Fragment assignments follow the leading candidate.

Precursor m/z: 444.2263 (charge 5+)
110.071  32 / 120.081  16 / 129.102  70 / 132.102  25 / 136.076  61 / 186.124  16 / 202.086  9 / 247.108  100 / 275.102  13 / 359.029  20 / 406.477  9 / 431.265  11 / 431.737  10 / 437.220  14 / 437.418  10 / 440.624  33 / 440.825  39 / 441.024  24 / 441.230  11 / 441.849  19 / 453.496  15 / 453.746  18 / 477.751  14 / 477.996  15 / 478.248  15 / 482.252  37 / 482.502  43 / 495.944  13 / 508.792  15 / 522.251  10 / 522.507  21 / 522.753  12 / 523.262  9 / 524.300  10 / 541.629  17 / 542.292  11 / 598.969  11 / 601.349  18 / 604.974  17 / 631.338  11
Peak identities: 136.076 Y immonium; 440.825 parent-NH3^5+; 440.624 parent-H2O^5+; 110.071 H immonium; 132.102 y1; 441.024 parent-NH3^5+ isotope; 541.629 y15^3+; 120.081 F immonium; 508.792 y10^2+; 495.944 y14^3+; 275.102 b2-NH3; 542.292 y5-H2O; 631.338 y6; 431.265 y4
Best hit: QYDSTHGKFHGTVKAENGKL
How sure: 90%
Chemical formula: C97H149N29O31
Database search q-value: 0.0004
From protein: Glyceraldehyde-3-phosphate dehydrogenase (GAPDH, P04406)
Residues: 48-67
Taxon: Homo sapiens
Measured neutral mass: 2216.095 Da
Order not fixed by the main ion series: Q1-T5, G7-H10, G11-K14, A15-E16, N17-K19

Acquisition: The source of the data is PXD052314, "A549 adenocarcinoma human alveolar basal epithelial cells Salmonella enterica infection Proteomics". The study covers Escherichia coli and Homo sapiens. Digestion enzyme: none used. Setup: Orbitrap Exploris 480, HCD.